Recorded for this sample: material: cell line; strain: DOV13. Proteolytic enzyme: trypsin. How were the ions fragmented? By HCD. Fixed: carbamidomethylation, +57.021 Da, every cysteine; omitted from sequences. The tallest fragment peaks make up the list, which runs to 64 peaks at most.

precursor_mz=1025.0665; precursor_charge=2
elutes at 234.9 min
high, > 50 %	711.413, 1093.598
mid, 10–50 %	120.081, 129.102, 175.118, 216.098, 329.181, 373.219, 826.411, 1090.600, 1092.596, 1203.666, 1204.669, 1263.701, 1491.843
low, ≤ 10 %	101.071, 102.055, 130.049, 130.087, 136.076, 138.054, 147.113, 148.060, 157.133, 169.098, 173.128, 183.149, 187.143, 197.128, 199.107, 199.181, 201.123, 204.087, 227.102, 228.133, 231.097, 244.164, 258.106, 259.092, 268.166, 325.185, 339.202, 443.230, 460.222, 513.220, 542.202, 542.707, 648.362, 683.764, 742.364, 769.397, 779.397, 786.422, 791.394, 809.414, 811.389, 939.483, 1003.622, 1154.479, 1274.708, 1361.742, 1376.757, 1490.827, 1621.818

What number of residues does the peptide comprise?
Peptide length = 19 residues.

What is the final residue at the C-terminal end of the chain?
Arginine (R)

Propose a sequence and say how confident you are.
TNLMVNLGIPLGDPLQPTR (high)

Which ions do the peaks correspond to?
1093.60 y10; 711.41 y6; 329.18 b3; 1263.70 y12; 826.41 b8-NH3; 216.10 b2; 373.22 y3; 175.12 y1; 786.42 b7; 101.07 immonium Q; 199.11 internal PT; 1490.83 y14; 460.22 b4; 228.13 internal NL; 809.41 y7-NH3; 268.17 internal GIP; 339.20 internal PLQ

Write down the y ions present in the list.
y1, y3, y6, y10, y12 and y14.

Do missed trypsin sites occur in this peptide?
No, none.